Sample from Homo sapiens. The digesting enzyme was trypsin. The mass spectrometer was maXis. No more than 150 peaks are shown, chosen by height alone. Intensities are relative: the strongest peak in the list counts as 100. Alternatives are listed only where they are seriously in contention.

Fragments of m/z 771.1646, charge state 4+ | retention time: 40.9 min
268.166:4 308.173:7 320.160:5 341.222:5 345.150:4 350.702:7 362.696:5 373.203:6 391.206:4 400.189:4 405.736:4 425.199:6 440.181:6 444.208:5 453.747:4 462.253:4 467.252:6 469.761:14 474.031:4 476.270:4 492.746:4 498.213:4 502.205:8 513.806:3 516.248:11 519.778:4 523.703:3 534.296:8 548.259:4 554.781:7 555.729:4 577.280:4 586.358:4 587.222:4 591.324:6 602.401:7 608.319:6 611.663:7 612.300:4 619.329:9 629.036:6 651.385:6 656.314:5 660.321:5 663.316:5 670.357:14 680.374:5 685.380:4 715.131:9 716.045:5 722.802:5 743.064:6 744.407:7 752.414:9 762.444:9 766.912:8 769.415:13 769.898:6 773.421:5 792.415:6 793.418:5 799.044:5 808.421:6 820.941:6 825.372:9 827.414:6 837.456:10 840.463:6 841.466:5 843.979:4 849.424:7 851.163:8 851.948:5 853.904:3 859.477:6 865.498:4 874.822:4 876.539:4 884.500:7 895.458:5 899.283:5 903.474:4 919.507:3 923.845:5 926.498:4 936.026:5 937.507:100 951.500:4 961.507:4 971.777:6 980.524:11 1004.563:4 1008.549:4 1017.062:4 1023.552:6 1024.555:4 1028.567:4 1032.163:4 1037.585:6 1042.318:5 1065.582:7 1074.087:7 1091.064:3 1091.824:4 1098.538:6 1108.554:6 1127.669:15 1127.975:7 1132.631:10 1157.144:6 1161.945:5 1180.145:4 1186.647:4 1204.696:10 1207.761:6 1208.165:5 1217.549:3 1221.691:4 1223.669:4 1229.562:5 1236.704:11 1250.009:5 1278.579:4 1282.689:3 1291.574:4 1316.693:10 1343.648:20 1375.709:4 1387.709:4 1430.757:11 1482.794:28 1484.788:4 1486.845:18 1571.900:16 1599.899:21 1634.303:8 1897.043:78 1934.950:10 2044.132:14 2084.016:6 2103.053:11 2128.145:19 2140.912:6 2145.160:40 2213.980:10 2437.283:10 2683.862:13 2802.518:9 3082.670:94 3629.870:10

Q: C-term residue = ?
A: Lysine (K)

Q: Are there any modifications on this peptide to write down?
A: Yes, report carbamidomethylation on C5 and carbamidomethylation on H13.

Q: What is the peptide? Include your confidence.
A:
  LLSHC(cam)LLVTLAAH(cam)LPAEFTPAVHASLDK (prob. 85%)
  none of these (prob. 15%)

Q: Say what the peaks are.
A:
ion	m/z
y9	937.51
b17	1897.04
b19	2145.16
b14	1599.90
y20-H2O	2128.15
b13	1486.85
b18	2044.13
y6	670.36
y7	769.42
b7	837.46
b26-H2O	2802.52
prec-NH3^4	766.91
AVH internal	308.17
b16^2	884.50
b9	1037.59
b21^2	1157.14
y8	840.46
y20^3	716.05
b6^2	362.70
y16^2	895.46
y8 13C	841.47
y27^2	1484.79
y10^2	519.78
LSHC(cam) internal	498.21
y4	462.25
PAV internal	268.17
b11	1221.69
y25-H2O^2	1375.71
y9-H2O	919.51